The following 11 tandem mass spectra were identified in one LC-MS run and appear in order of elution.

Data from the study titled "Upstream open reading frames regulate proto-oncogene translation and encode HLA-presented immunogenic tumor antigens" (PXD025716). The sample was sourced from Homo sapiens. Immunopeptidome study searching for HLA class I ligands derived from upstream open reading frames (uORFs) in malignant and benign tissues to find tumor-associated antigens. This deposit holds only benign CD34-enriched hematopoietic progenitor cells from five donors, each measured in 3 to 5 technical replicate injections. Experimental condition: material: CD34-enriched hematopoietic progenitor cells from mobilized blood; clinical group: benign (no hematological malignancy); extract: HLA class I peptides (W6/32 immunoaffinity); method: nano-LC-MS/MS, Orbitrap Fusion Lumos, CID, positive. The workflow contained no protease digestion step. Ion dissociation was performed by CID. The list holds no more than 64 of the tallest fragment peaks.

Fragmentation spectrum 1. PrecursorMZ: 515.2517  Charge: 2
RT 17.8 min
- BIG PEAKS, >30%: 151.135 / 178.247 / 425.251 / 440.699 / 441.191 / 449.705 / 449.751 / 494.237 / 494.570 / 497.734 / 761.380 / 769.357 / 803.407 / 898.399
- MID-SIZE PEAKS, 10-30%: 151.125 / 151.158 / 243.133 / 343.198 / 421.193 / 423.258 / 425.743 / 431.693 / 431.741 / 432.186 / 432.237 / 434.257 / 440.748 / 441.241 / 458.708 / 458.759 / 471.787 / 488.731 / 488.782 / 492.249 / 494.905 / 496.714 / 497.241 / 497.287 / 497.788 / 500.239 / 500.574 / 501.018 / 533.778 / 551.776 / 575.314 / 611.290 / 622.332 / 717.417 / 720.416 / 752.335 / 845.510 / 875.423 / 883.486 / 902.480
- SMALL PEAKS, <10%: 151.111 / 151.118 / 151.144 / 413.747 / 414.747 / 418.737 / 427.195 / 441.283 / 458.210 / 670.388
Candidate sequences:
* GPNGERSAEL: 0.99
Error: +0.2 ppm; Protein's organism: Homo sapiens
Peak identities:
- 449.71: b9++
- 441.19: b9-NH3++
- 440.70: b9-H2O++
- 769.36: b8+
- 898.40: b9+
- 761.38: y7+
- 875.42: y8+
- 243.13: y2-H2O+
- 575.31: y5+
- 611.29: b6+
- 752.34: b8-NH3+

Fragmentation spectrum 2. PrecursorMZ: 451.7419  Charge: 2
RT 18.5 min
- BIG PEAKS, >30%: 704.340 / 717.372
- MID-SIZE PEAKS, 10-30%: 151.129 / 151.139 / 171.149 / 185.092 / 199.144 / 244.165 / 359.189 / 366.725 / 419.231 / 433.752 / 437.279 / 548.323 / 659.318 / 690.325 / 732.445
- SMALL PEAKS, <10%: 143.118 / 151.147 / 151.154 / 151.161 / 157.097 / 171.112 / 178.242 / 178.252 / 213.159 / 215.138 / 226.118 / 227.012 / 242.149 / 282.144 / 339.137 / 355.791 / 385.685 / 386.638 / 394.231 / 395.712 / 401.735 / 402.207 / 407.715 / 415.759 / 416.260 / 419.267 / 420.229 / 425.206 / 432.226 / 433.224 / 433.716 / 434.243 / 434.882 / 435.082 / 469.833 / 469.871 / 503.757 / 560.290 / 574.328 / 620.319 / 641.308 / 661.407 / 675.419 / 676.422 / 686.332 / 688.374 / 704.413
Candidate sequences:
* VVGSQGMPK: 0.99
Error: +0.1 ppm; Protein's organism: Homo sapiens
Peak identities:
- 704.34: y7+
- 199.14: b2+
- 171.15: a2+
- 244.17: y2+
- 659.32: b7+
- 402.21: y8++
- 432.23: y4+
- 641.31: b7-H2O+
- 686.33: y7-H2O+
- 560.29: y5+

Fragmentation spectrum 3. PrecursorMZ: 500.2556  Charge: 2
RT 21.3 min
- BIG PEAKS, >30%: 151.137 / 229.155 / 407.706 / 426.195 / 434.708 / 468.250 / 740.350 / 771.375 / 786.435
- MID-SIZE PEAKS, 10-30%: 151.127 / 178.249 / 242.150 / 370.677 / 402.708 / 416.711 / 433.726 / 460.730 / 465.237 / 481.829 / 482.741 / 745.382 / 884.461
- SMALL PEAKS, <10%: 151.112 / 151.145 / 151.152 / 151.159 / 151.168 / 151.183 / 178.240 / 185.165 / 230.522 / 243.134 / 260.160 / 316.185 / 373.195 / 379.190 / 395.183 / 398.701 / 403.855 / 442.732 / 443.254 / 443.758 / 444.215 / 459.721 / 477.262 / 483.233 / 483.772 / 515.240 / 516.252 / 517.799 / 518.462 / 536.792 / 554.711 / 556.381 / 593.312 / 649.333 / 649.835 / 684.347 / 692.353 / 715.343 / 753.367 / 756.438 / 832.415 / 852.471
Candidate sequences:
* M(ox)PRGGPQQL: 0.95
Error: -0.1 ppm
Peak identities:
- 434.71: b8++
- 740.35: b7+
- 468.25: y4-NH3+
- 426.20: b8-NH3++
- 370.68: b7++
- 242.15: y2-H2O+
- 260.16: y2+
- 243.13: y2-NH3+
- 515.24: b5+
- 852.47: y8+
- 593.31: internal PRGGPQ

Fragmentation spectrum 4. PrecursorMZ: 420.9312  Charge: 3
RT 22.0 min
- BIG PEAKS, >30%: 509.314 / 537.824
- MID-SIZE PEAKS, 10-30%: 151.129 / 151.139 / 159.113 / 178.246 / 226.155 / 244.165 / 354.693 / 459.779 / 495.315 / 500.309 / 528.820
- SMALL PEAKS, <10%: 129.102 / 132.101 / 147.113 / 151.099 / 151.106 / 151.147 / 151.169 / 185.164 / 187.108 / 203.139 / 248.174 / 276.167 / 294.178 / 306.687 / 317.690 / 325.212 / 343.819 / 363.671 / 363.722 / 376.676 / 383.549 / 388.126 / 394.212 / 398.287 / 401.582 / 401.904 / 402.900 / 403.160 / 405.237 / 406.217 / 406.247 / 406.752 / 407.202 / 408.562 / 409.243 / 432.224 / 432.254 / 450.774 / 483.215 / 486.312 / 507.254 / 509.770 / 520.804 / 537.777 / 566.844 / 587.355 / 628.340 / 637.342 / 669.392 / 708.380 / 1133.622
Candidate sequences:
* RIKPPGPTAVPK: 0.99
Error: +0.3 ppm; Protein's organism: Homo sapiens
Peak identities:
- 509.31: b10++
- 459.78: b9++
- 244.17: y2+
- 226.16: y2-H2O+
- 500.31: b10-H2O++
- 129.10: y1-H2O+
- 398.29: b3+
- 432.25: y9++
- 450.77: b9-H2O++
- 325.21: b6++
- 147.11: y1+
- 306.69: y6++
- 248.17: b4++
- 669.39: y7+

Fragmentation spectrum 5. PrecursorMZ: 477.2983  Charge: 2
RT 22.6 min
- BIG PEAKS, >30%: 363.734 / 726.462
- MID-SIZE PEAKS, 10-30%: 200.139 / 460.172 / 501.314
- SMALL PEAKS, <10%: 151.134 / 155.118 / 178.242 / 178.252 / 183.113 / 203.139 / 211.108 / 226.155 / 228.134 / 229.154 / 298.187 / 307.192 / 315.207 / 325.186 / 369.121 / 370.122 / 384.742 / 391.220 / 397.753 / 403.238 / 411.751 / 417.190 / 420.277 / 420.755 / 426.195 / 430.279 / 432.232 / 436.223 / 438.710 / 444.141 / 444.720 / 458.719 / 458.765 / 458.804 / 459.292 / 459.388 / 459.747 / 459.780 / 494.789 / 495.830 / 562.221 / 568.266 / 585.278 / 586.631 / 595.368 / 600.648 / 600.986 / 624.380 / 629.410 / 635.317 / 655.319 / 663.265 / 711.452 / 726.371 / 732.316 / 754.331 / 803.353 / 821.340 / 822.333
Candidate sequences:
* NLPKARAAL: 0.99
Error: +0.3 ppm; Protein's organism: Homo sapiens
Peak identities:
- 363.73: y7++
- 726.46: y7+
- 200.14: a2+
- 501.31: y5+
- 228.13: b2+
- 629.41: y6+
- 411.75: b8++
- 420.28: y8++
- 226.16: internal PK
- 203.14: y2+
- 595.37: internal PKARAA
- 403.24: b8-NH3++
- 325.19: b3+
- 430.28: y4+
- 315.21: y6++
- 211.11: b2-NH3+

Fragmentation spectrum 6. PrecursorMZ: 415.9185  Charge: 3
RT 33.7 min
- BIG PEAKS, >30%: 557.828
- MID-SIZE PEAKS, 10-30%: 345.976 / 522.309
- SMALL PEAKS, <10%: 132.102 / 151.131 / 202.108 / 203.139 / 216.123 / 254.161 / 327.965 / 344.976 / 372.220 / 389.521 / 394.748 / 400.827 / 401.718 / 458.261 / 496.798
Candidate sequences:
* RPAPPLRPSAAL: 0.90
Error: -1.3 ppm
Peak identities:
- 557.83: b11++
- 522.31: b10++
- 394.75: b7++
- 496.80: y10++
- 132.10: y1+
- 254.16: b2+
- 458.26: y5+
- 203.14: y2+

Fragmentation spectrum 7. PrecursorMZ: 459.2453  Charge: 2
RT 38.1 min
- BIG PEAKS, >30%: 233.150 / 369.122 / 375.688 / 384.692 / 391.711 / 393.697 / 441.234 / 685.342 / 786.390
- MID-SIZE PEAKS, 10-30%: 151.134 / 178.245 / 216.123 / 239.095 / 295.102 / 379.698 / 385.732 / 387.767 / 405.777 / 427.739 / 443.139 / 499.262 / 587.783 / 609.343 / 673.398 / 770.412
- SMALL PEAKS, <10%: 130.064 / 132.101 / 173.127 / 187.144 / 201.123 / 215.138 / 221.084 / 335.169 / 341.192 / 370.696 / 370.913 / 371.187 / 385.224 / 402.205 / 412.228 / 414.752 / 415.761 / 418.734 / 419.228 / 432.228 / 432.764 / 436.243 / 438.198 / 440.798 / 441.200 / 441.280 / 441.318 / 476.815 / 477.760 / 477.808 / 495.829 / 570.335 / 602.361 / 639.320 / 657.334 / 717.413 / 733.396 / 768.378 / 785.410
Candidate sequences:
* SPRASWTL: 0.99
Error: -0.7 ppm; Protein's organism: Homo sapiens
Peak identities:
- 786.39: b7+
- 393.70: b7++
- 685.34: b6+
- 384.69: b7-H2O++
- 233.15: y2+
- 499.26: b5+
- 419.23: y3+
- 768.38: b7-H2O+
- 341.19: b3+
- 733.40: y6+
- 132.10: y1+
- 215.14: y2-H2O+
- 412.23: b4+

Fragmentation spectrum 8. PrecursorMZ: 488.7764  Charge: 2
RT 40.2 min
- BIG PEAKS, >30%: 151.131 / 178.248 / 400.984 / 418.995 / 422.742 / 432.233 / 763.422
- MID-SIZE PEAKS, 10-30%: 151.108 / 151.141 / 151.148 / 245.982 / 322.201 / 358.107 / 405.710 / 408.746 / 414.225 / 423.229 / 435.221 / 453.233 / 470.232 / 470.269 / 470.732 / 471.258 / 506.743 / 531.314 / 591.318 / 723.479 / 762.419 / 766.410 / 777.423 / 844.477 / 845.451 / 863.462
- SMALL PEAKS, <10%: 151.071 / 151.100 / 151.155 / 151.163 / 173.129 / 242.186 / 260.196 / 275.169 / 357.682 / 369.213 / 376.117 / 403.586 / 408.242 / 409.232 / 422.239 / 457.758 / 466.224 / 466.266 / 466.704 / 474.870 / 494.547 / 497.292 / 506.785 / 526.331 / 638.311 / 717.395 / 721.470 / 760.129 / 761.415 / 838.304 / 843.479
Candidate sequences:
* LPKSFGSQL: 0.99
Error: -0.7 ppm; Protein's organism: Homo sapiens
Peak identities:
- 432.23: y8++
- 863.46: y8+
- 766.41: y7+
- 414.23: b8-H2O++
- 423.23: b8++
- 845.45: b8+
- 638.31: y6+
- 717.40: b7+

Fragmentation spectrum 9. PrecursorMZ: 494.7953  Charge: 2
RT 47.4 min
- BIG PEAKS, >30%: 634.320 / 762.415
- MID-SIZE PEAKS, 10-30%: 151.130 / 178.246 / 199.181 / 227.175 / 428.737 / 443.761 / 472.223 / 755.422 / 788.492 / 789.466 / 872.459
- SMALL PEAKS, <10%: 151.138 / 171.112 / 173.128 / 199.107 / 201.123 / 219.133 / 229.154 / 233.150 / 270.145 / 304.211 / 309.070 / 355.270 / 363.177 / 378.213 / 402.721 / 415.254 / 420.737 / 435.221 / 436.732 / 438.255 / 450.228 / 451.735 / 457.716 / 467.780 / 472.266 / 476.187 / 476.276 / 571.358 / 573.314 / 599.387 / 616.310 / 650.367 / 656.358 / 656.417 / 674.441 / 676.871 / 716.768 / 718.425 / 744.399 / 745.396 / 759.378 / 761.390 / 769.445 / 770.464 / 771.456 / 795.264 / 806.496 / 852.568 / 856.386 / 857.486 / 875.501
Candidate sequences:
* ILKPFGNSI: 0.99
Error: +0.7 ppm; Protein's organism: Homo sapiens
Peak identities:
- 762.42: y7+
- 634.32: y6+
- 227.18: b2+
- 199.18: a2+
- 857.49: b8+
- 770.46: b7+
- 355.27: b3+
- 875.50: y8+
- 745.40: y7-NH3+
- 201.12: y2-H2O+
- 744.40: y7-H2O+
- 219.13: y2+
- 616.31: y6-H2O+
- 420.74: b8-NH3++
- 438.26: y8++
- 656.42: b6+
- 599.39: b5+

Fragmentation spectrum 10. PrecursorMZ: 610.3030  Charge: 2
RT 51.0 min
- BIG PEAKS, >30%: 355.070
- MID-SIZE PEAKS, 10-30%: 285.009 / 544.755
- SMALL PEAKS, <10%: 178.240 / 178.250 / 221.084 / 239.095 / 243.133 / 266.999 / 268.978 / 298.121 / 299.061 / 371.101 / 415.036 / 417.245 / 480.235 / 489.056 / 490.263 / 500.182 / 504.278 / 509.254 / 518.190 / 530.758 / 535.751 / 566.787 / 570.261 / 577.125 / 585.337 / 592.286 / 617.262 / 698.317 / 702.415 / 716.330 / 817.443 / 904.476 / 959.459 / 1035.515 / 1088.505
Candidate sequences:
* SPMSDVVSREL: 0.99
Error: +0.0 ppm; Protein's organism: Homo sapiens
Peak identities:
- 544.76: b10++
- 504.28: y4+
- 959.46: b9+
- 904.48: y8+
- 817.44: y7+
- 702.42: y6+
- 716.33: b7+
- 518.19: b5+
- 480.24: b9++
- 566.79: y10++
- 1035.52: y9+
- 417.25: y3+
- 1088.51: b10+
- 243.13: y2-H2O+
- 298.12: b3-H2O+
- 698.32: b7-H2O+
- 617.26: b6+
- 500.18: b5-H2O+
- 535.75: b10-H2O++
- 585.34: y5-H2O+
- 509.25: y9-H2O++

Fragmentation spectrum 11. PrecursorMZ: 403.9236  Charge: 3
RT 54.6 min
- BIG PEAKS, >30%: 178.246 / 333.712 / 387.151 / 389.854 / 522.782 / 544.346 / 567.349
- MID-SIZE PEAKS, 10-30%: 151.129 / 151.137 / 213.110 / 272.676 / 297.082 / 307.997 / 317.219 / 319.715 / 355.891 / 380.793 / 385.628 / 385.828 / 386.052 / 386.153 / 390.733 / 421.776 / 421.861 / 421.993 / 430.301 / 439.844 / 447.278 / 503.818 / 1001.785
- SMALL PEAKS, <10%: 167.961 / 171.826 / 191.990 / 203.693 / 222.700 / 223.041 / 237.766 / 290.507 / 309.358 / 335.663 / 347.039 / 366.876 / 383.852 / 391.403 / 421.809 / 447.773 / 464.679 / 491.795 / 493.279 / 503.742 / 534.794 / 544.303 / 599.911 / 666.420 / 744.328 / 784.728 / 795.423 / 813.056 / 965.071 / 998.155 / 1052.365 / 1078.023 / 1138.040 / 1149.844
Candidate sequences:
* KILPDVNLGKI: 0.90
Error: -0.2 ppm; Protein's organism: Homo sapiens
Peak identities:
- 544.35: y5+
- 333.71: b6++
- 567.35: b5+
- 390.73: b7++
- 447.28: b8++
- 430.30: y4+
- 272.68: y5++
- 317.22: y3+
- 666.42: b6+